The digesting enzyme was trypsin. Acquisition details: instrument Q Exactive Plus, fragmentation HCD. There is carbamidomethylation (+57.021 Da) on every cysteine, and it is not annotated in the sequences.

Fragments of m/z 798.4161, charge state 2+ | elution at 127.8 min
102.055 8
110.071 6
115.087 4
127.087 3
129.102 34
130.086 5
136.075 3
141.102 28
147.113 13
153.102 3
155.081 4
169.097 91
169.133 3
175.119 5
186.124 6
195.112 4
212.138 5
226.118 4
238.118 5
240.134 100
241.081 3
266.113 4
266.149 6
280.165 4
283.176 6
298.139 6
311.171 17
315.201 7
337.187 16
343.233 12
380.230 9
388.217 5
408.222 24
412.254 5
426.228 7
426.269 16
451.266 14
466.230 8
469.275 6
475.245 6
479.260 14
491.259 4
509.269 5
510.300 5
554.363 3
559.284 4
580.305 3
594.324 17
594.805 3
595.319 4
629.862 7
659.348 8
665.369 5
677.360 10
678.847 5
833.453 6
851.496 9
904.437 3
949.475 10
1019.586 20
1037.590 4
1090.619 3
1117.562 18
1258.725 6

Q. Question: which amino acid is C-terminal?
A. K (lysine).

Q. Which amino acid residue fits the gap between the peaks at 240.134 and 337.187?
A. The difference is 97.053, which corresponds to proline (P), residue mass 97.053.

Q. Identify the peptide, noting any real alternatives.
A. PAAPAAPAPAEKT[Phospho]PVK (99%)

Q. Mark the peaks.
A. imm(E) = 102.055 | y1-H2O = 129.102 | y1-NH3 = 130.086 | a2 = 141.102 | y1 = 147.113 | b2 = 169.097 | a3 = 212.138 | b3 = 240.134 | internal-PAP = 266.149 | internal-PAE = 298.139 | internal-AAPA = 311.171 | b4 = 337.187 | y3 = 343.233 | a5 = 380.230 | b5 = 408.222 | y4-H3PO4 = 426.269 | a6 = 451.266 | internal-PAPAE = 466.230 | y8^2+ = 475.245 | b6 = 479.260 | y10-H3PO4^2+ = 510.300 | y5-H3PO4 = 554.363 | y10^2+ = 559.284 | internal-PAPAEK = 594.324 | y11^2+ = 594.805 | y13-H3PO4^2+ = 629.862 | y13^2+ = 678.847 | y8-H3PO4 = 851.496 | y8 = 949.475 | y10-H3PO4 = 1019.586 | y11-H3PO4 = 1090.619 | y10 = 1117.562 | y13-H3PO4 = 1258.725

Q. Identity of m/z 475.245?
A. The ion y8^2+ accounts for m/z 475.245: the last 8 residues (PAEKTPVK), charge 2+.